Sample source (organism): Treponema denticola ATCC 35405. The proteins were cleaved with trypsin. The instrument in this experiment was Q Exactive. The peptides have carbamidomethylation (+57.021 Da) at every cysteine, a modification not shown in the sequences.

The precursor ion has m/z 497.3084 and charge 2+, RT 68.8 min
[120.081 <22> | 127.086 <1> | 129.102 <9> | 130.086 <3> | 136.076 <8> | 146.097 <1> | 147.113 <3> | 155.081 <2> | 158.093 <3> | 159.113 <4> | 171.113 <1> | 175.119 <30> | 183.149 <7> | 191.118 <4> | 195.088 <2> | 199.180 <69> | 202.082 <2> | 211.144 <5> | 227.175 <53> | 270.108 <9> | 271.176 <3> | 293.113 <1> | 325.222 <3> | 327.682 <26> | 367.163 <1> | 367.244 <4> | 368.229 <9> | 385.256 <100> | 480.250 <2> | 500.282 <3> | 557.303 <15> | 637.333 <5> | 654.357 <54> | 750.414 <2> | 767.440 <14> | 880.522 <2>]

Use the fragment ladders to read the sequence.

The neutral mass of the precursor (m/z 497.3084, 2+) is 992.602 Da.

y ladder, read from the C-terminal end, beginning with water plus a proton (19.018):
y1 175.119: +156.101 = R
y3 385.256: +210.137 = possibly L/I + P
y4 500.282: +115.026 = D
y5 557.303: +57.021 = G
y6 654.357: +97.054 = P
y7 767.440: +113.083 = L/I
y8 880.522: +113.082 = L/I
Taking the last y ion from MH+ leaves 113.09 = L/I

Partial sequence: LLLPGD<gap 210.137>R. Leu and Ile weigh the same, so both are written L.

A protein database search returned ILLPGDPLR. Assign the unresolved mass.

- PL: calculated 210.137, observed 210.137
The peptide's calculated mass is 992.602 Da.

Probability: 0.99
Peaks accounted for:
* 127.09 = int. PG-28
* 155.08 = int. PG
* 158.09 = y_1-17
* 175.12 = y_1
* 183.15 = int. LP-28
* 199.18 = a_2
* 211.14 = int. LP
* 227.18 = b_2
* 270.11 = int. PGD
* 271.18 = y_2-17
* 327.68 = y_6^2
* 367.16 = int. PGDP
* 367.24 = y_3-18
* 368.23 = y_3-17
* 385.26 = y_3
* 500.28 = y_4
* 557.30 = y_5
* 637.33 = y_6-17
* 654.36 = y_6
* 750.41 = y_7-17
* 767.44 = y_7
* 880.52 = y_8